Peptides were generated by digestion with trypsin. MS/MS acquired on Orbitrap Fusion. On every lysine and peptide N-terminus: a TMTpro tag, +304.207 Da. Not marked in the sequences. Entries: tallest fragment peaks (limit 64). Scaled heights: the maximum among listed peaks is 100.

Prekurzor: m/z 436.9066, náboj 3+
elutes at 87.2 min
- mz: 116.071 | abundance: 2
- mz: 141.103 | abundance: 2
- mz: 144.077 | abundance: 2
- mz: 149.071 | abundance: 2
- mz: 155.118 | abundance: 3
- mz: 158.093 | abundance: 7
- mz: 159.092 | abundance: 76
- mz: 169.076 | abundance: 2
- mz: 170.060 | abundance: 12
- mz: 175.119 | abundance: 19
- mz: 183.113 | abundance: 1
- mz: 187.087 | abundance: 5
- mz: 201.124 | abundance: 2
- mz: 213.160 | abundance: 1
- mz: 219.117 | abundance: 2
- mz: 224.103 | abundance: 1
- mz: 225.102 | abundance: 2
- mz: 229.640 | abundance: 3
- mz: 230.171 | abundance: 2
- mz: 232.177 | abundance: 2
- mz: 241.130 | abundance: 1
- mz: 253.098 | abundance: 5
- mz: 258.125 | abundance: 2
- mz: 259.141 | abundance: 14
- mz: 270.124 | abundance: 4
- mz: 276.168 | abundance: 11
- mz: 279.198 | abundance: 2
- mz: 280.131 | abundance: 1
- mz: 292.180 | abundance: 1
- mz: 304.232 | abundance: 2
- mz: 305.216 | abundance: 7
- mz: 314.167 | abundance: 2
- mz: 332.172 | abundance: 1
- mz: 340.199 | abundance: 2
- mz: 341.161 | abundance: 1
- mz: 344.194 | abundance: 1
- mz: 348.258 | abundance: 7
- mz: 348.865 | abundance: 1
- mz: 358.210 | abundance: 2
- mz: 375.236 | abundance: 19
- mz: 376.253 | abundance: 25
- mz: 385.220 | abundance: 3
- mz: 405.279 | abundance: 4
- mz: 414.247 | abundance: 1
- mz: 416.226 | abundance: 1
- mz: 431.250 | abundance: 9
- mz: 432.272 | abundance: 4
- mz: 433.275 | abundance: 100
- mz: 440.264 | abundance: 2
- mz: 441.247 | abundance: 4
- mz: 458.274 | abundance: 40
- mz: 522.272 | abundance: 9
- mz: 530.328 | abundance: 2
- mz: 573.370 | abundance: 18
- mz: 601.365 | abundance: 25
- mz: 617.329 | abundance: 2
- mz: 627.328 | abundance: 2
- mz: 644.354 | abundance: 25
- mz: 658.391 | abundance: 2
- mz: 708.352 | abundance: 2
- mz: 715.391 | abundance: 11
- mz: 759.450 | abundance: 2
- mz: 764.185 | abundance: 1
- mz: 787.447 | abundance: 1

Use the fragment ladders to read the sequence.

The precursor appears at m/z 436.9066 with charge 3+; its neutral mass is 1307.698 Da.

y ions read from the C-terminal end; the starting point is water plus a proton (19.018):
y1 175.119: +156.101 = R
y2 276.168: +101.049 = T
y3 375.236: +99.068 = V
y4 522.272: +147.036 = M(+15.99)
y5 708.352: +186.080 = W
Delta mass, final y ion to intact peptide (MH+): 600.35 = an unresolved gap

In the b series, reading runs from the N-terminus and begins at a proton (1.007):
b1 376.253: +375.246 = A with the terminal +304.21
b2 433.275: +57.022 = G
b3 530.328: +97.053 = P
b4 601.365: +71.037 = A
b5 787.447: +186.082 = W

This spectrum was matched to AGPAWM[Oxidation]VTR, which has a computed mass of 1307.698 Da.

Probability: 0.99
Fragment assignments:
m/z 175.119: y1
m/z 276.168: y2
m/z 375.236: y3
m/z 522.272: y4
m/z 708.352: y5
m/z 376.253: b1
m/z 433.275: b2
m/z 530.328: b3
m/z 601.365: b4
m/z 787.447: b5
m/z 158.093: y1-NH3
m/z 259.141: y2-NH3
m/z 358.210: y3-NH3
m/z 458.274: y4-CH4SO
m/z 644.354: y5-CH4SO
m/z 715.391: y6-CH4SO
m/z 348.258: a1
m/z 405.279: a2
m/z 573.370: a4
m/z 759.450: a5
m/z 183.113: internal VT-H2O
m/z 201.124: internal VT
m/z 258.125: internal AW
m/z 159.092: imm(W)
m/z 305.216: cleaved tag